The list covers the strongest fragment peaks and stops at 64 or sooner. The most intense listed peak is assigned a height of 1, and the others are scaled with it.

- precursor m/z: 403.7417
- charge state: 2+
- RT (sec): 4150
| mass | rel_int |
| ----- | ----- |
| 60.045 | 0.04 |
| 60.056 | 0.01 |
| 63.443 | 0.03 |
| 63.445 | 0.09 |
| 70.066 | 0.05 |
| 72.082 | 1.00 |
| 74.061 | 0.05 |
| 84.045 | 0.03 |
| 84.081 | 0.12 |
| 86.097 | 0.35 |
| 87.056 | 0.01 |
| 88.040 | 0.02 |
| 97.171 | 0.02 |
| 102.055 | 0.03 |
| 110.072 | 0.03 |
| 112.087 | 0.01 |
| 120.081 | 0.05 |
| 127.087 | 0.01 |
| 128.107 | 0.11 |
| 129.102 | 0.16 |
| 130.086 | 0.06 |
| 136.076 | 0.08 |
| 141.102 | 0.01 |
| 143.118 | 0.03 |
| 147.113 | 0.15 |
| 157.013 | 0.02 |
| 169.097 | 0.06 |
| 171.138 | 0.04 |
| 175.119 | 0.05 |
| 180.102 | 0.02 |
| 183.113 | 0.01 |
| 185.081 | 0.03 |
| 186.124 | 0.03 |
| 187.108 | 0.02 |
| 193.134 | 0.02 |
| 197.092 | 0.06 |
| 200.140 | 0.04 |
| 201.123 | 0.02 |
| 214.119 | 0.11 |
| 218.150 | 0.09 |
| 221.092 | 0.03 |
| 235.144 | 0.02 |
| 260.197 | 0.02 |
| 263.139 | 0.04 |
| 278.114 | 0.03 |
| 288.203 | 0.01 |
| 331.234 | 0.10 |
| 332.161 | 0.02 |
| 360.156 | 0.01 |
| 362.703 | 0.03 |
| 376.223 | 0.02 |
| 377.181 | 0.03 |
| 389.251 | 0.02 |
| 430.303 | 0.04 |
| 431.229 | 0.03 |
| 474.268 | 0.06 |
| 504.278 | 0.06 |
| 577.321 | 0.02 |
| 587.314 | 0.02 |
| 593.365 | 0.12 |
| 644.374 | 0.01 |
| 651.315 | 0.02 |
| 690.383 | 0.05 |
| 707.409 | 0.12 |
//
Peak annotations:
  147.113 y1+ +K
  218.150 y2+ +A
  331.234 y3+ +L
  430.303 y4+ +V
  593.365 y5+ +Y
  707.409 y6+ +N
  214.119 b2+ +VN
  377.181 b3+ +Y
  129.102 y1-H2O+
  130.086 y1-NH3+
  200.140 y2-H2O+
  201.123 y2-NH3+
  690.383 y6-NH3+
  197.092 b2-NH3+
  360.156 b3-NH3+
  186.124 a2+
  235.144 YV-CO internal
  263.139 YV internal
  278.114 NY internal
  376.223 YVL internal
  72.082 immonium V
  84.081 immonium K-NH3
  86.097 immonium L/I
  87.056 immonium N
  136.076 immonium Y
Sequence: VNYVLAK 99%
Modifications: none
Chemical formula: C38H63N9O10
Calculated mass: 805.4698 Da
Share of listed intensity explained: 70%
Backbone bonds with an ion: 6 of 6
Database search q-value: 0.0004
Source protein: RNA helicase aquarius (salsa, Q7KSN8)
Protein's organism: Drosophila melanogaster
Neutral mass: 805.469 Da

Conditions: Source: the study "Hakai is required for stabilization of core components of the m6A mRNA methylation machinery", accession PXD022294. The sample was sourced from Drosophila melanogaster. Recorded for this sample: strain: S2R+; material: cells; genotype: control knockdown (lacZ dsRNA). The protease used was trypsin. Mass spectrometer Q Exactive Plus, fragmentation HCD.